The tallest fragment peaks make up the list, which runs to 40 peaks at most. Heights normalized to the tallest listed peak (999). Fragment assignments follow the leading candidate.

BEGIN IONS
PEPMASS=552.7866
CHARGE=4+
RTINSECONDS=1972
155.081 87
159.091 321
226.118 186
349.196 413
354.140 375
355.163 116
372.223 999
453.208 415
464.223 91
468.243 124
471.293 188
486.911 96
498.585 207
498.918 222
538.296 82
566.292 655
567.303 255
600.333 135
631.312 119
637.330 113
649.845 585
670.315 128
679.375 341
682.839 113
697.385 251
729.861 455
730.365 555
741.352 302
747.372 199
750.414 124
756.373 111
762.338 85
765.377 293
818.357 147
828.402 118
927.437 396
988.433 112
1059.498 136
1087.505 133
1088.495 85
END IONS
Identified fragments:
y4: 372.223
y5: 471.293
y6: 600.333
y7: 697.385
y7^2: 349.196
y13^2: 649.845
y14^2: 729.861
y14^3: 486.911
y15^2: 765.377
b3: 354.140
b4: 453.208
b5: 566.292
b6: 679.375
b7: 750.414
b13^2: 682.839
b14^2: 756.373
b14-H2O^2: 747.372
a5: 538.296
internal-PG: 155.081
internal-PGA: 226.118
y14^2 isotope: 730.365
Candidate sequences: {"TDHVLIAC(cam)GGRPSFPEVPGAK": "99%"}
Modifications: carbamidomethylation on C8
Calculated mass: 2207.1157 Da
Error: +0.7 ppm
Intensity explained: 67%
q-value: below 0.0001
From protein: thioredoxin-disulfide reductase (NADPH) (NEZAVI_LOCUS10906, A0A9P0MR66)
Position in protein: 192-212
Order taken from the database: T1-H3, G9-S13, P18-K21

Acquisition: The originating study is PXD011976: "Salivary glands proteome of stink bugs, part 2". Derived from Nezara viridula. Salivary gland proteomes of two phytophagous stink bugs, the invasive brown marmorated stink bug and the native southern green stink bug, were characterised by LC-MS/MS to compare salivary protein functions relevant to plant-insect interactions. This part of the dataset holds the southern green stink bug sample. Experimental condition: material: salivary glands; sex and stage: mature female; extract: soluble protein extract, trypsin digest. Enzyme used for proteolysis: trypsin. MS/MS acquired on Q Exactive Plus.